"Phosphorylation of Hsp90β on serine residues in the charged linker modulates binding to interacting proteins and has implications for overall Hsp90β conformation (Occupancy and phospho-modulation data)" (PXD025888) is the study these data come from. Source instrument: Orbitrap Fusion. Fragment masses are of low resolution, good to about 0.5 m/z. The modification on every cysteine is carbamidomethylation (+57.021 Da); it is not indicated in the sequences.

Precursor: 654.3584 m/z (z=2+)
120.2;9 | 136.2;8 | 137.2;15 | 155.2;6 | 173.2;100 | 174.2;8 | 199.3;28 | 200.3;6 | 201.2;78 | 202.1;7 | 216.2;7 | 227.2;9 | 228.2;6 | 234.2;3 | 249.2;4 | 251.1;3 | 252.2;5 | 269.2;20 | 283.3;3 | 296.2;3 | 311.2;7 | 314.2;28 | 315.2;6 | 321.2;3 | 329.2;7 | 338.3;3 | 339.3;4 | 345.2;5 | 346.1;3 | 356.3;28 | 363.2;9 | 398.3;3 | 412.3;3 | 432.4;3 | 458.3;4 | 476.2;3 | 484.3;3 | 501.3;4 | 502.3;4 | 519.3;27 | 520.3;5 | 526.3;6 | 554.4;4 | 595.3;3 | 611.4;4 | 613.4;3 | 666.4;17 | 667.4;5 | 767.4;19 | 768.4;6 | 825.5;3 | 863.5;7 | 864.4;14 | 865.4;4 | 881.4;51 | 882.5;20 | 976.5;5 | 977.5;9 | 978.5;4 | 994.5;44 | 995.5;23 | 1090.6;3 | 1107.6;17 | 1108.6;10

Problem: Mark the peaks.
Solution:
ion	m/z
a(2)	173.2
b(2)	201.2
y(7)	881.4
y(8)	994.5
b(3)	314.2
y(3)	356.3
y(4)	519.3
y(8) iso1	995.5
y(7) iso1	882.5
y(2)	269.2
y(6)	767.4
y(9)	1107.6
y(5)	666.4
y(1)-H2O	137.2
y(7)-NH3	864.4
y(9) iso1	1108.6
y(8)-NH3	977.5
imm F	120.2
imm Y	136.2
y(7)-H2O	863.5
y(6) iso1	768.4
y(1)	155.2
y(2)-NH3	252.2
y(8)-H2O	976.5
y(4) iso1	520.3
y(5) iso1	667.4
y(3)-NH3	339.3
y(4)-H2O	501.3
y(9)++	554.4
y(8)-NH3 iso1	978.5
y(7)-NH3 iso1	865.4
y(2)-H2O	251.1
y(3)-H2O	338.3
b(3)-H2O	296.2
y(9)-NH3	1090.6

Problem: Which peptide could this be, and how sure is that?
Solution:
- SLIINTFYSNK[Label:13C(6)15N(2)], firm